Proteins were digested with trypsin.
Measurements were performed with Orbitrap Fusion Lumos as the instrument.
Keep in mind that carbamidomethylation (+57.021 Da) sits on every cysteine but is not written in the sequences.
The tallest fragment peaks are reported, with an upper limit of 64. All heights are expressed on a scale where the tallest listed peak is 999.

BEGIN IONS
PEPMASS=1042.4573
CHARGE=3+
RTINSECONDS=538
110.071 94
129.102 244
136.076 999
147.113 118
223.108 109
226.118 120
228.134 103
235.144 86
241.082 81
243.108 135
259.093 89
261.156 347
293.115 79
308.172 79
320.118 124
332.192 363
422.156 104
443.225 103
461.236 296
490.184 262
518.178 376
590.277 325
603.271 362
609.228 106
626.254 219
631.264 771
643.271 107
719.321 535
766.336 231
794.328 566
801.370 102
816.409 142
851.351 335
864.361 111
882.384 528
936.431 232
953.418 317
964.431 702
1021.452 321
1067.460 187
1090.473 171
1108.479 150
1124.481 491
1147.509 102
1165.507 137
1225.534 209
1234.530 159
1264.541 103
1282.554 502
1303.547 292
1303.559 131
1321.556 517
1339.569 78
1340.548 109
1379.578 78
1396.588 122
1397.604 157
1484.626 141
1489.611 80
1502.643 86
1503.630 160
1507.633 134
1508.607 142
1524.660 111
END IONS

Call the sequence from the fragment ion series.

Neutral mass 3124.350 Da (precursor m/z 1042.4573, 3+).

y ladder from the C-terminus, baseline water + proton = 19.018:
y1 147.113: +128.095 = K
y2 261.156: +114.043 = N
y3 332.192: +71.036 = A
y4 461.236: +129.044 = E
y5 590.277: +129.041 = E
y6 719.321: +129.044 = E
y7 882.384: +163.063 = Y
y8 953.418: +71.034 = A
y9 1067.460: +114.042 = N
y10 1124.481: +57.021 = G
y11 1225.534: +101.053 = T
y12 1282.554: +57.020 = G
y13 1396.588: +114.034 = N
y14 1524.660: +128.072 = Q
Step from the last y ion to MH+: 1600.70 = a gap, not read here

b series read N-terminus first; origin at a proton (1.007):
b(n) 518.178: +517.171 = a gap, not read here
b(n) 631.264: +113.086 = L/I
b(n) 794.328: +163.064 = Y
b(n) 851.351: +57.023 = G
b(n) 964.431: +113.080 = L/I
b(n) 1021.452: +57.021 = G
b(n) 1108.479: +87.027 = S
b(n) 1165.507: +57.028 = G
b(n) 1339.569: +174.062 = a mass that would fit S + S
b(n) 1502.643: +163.074 = Y

Across the two ladders, b 1502.643 to the complement of y 1524.660: 99.06 = V

What the steps support is <517.171>LYGLGSG<174.062>YVQNGTGNAYEEEANK; they leave the rest open. Each L may be isoleucine.

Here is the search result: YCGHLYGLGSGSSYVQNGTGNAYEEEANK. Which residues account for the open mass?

517.171 = YC[Carbamidomethyl]GH (calculated 517.174)
174.062 = SS (calculated 174.064)
The peptide's calculated mass is 3124.347 Da.

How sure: 0.99
Assignments:
| m/z | ion |
|---|---|
| 110.071 | Imm-H |
| 129.102 | y1-H2O |
| 136.076 | Imm-Y |
| 147.113 | y1 |
| 228.134 | internal-VQ |
| 241.082 | internal-EE-H2O |
| 243.108 | internal-QN |
| 259.093 | internal-EE |
| 261.156 | y2 |
| 293.115 | internal-YE |
| 308.172 | internal-GHL |
| 332.192 | y3 |
| 422.156 | internal-YEE |
| 443.225 | y4-H2O |
| 461.236 | y4 |
| 490.184 | a4 |
| 518.178 | b4 |
| 590.277 | y5 |
| 603.271 | a5 |
| 631.264 | b5 |
| 719.321 | y6 |
| 766.336 | a6 |
| 794.328 | b6 |
| 851.351 | b7 |
| 864.361 | y7-H2O |
| 882.384 | y7 |
| 953.418 | y8 |
| 964.431 | b8 |
| 1021.452 | b9 |
| 1067.460 | y9 |
| 1090.473 | b10-H2O |
| 1108.479 | b10 |
| 1124.481 | y10 |
| 1147.509 | b11-H2O |
| 1165.507 | b11 |
| 1225.534 | y11 |
| 1234.530 | b12-H2O |
| 1264.541 | y12-H2O |
| 1282.554 | y12 |
| 1321.556 | b13-H2O |
| 1339.569 | b13 |
| 1379.578 | y13-NH3 |
| 1396.588 | y13 |
| 1397.604 | b26++ |
| 1484.626 | b14-H2O |
| 1502.643 | b14 |
| 1507.633 | y14-NH3 |
| 1524.660 | y14 |